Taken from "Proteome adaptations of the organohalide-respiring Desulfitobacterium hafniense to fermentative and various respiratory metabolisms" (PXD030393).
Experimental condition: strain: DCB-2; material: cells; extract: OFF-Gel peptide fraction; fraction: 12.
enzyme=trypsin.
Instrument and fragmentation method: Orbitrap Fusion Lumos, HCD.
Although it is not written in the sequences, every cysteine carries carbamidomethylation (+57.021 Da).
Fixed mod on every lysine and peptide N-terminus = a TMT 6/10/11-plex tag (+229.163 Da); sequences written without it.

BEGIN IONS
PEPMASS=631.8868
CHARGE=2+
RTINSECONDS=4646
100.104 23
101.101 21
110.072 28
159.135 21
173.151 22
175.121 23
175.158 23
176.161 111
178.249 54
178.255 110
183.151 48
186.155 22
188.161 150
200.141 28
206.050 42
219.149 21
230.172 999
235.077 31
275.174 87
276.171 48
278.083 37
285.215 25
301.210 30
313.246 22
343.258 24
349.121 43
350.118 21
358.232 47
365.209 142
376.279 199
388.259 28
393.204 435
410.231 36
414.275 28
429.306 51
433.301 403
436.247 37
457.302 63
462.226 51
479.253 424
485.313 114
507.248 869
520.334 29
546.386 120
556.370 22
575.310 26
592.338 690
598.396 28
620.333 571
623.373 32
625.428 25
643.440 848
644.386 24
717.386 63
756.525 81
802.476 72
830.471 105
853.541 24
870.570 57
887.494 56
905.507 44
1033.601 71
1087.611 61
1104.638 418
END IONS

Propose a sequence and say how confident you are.
M(diox)NLPLGK
How sure: 0.90

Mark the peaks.
230.172 [cleaved tag], 365.209 [a1], 376.279 [y1], 393.204 [b1], 433.301 [y2], 479.253 [a2], 507.248 [b2], 546.386 [y3], 592.338 [a3], 620.333 [b3], 623.373 [precursor-NH3++], 625.428 [y4-H2O], 643.440 [y4], 717.386 [b4], 756.525 [y5], 802.476 [a5], 830.471 [b5], 853.541 [y6-NH3], 870.570 [y6], 887.494 [b6]

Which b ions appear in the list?
b1, b2, b3, b4, b5 and b6.

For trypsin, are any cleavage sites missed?
No site was missed.